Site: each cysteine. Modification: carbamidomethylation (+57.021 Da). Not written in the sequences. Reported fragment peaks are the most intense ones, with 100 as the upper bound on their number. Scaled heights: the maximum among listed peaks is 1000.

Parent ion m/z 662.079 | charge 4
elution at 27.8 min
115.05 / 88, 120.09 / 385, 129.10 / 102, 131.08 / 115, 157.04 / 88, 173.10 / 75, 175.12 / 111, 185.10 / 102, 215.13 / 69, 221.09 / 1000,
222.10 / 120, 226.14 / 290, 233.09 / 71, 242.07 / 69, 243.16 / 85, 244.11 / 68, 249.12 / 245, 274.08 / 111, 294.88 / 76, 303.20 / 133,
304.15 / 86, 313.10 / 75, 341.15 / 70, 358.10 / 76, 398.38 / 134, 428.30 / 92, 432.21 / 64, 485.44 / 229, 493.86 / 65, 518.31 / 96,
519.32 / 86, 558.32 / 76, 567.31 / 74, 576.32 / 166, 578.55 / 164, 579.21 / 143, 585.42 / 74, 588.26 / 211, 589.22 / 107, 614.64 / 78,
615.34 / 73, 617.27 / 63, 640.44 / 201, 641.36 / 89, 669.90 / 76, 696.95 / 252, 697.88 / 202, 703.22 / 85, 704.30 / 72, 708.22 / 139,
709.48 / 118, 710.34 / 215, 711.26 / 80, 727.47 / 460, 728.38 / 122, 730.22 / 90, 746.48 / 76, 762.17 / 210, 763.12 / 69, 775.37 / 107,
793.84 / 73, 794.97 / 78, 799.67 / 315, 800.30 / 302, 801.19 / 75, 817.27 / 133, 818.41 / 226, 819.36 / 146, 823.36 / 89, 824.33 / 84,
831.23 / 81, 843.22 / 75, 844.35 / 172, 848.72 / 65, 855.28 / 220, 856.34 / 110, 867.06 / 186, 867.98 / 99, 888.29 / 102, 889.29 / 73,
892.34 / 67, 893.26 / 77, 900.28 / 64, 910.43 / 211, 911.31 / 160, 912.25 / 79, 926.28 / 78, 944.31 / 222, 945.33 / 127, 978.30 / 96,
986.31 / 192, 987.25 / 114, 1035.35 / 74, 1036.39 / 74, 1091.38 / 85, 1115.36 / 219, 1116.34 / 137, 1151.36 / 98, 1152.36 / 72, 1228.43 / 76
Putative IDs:
  TFLSEREDLTPQIEMFEFKER, 99%
Monoisotopic mass: 2644.2843 Da; Protein match: Integrator complex subunit 1 (IntS1, Q9W1C5); Protein positions: 495-515; Species: Drosophila melanogaster
Assignments: a2 = 221.09, y11(2+) = 727.47, F immonium = 120.09, y19(3+) = 799.67, b2 = 249.12, y11(3+) = 485.44, y6 = 855.28, y8 = 1115.36, y18(3+) = 762.17, y7 = 986.31, y4 = 579.21, y5 = 708.22, y8 isotope = 1116.34, b12(2+) = 709.48, y7 isotope = 987.25, y1 = 175.12, y6 isotope = 856.34, b8 = 978.30, y6(2+) = 428.30, b9 = 1091.38, y9(2+) = 614.64, y9 = 1228.43, y8(2+) = 558.32, y14(2+) = 892.34

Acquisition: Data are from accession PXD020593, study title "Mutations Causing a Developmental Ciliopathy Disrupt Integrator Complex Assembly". Species in the dataset: Drosophila melanogaster and Homo sapiens. Conditions of this sample: strain: S2. Peptides were produced with trypsin as the protease. Which instrument? Orbitrap Fusion. Fragment tolerance: 0.5 m/z.